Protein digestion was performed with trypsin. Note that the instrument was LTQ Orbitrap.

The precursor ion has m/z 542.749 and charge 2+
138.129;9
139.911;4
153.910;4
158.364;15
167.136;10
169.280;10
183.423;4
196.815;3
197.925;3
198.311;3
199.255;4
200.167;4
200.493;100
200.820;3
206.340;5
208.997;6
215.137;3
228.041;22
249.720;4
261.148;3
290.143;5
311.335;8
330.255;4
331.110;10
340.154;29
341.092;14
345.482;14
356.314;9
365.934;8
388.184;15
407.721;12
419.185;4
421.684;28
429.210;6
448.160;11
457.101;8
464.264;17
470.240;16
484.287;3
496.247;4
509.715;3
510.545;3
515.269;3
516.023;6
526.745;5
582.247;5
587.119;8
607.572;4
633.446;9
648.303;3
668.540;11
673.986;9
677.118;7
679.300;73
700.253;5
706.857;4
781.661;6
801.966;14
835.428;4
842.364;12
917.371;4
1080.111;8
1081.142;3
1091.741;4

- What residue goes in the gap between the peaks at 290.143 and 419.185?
  For a gap of 129.042, the match is glutamine (Q) with deamidation, with residue mass 129.043.

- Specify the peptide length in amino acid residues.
  The peptide has 8 residues.

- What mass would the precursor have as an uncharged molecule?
  First m/z − 1.00728, then × 2: 1083.483 Da.

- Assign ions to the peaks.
  290.14 = y(2) +DR | 419.19 = y(3) +Q(+0.98) | 582.25 = y(4) +Y | 679.30 = y(5) +P | 340.15 = y(5)++ | 842.36 = y(6) +Y | 421.68 = y(6)++ | 388.18 = b(3)-H2O | 648.30 = b(5)-H2O | 215.14 = a(2)

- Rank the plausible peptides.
    EIYPYQ(+0.98)DR | 99%

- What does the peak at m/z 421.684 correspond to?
  The m/z 421.684 peak is y(6)++, meaning the last 6 residues (YPYQDR), charge 2+.

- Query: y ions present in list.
  y2, y3, y4, y5 and y6.

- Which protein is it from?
  Phenoloxidase-activating factor 2 (SPH1, Q8I9N4), residues 230 to 237.